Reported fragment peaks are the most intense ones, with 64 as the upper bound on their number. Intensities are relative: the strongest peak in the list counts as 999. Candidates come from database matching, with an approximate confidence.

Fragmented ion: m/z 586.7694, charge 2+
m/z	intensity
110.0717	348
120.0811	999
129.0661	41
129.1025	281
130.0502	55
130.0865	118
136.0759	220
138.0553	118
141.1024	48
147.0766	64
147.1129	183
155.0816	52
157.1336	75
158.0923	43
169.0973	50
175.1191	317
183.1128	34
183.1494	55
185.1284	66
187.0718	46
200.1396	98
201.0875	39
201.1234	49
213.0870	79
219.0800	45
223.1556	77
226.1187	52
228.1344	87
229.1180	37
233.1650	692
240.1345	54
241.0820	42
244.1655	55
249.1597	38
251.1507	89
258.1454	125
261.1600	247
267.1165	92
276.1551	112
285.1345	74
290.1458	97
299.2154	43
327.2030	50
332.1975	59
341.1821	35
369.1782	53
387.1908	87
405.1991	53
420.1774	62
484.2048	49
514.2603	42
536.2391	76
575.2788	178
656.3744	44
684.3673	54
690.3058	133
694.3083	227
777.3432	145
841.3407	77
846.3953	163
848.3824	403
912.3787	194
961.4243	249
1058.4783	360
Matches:
#1 FLAM(+15.99)GTMEEK (confidence 99%)
Mods: oxidation on M4
Elemental formula: C50H81N11O17S2
Cleavages seen: 7 of 9
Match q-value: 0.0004
Neutral mass: 1171.524 Da
Order not shown by the fragments: F1-L2, G5-T6
Explained peaks:
- imm(F), 120.0811
- y1-H2O+, 129.1025
- y1-NH3+, 130.0865
- y1+, 147.1129
- a2+, 233.1650
- y2-H2O+, 258.1454
- b2+, 261.1600
- y2+, 276.1551
- b3+, 332.1975
- y3-H2O+, 387.1908
- y3+, 405.1991
- y4+, 536.2391
- y6+, 694.3083
- y7-CH4SO+, 777.3432
- y7+, 841.3407
- y8-CH4SO+, 848.3824
- y8+, 912.3787

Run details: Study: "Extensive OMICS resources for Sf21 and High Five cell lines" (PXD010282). Species in the dataset: Spodoptera frugiperda and Trichoplusia ni. The digesting enzyme was trypsin. Where isotope peaks gave a fragment's charge, it was converted to its singly charged m/z.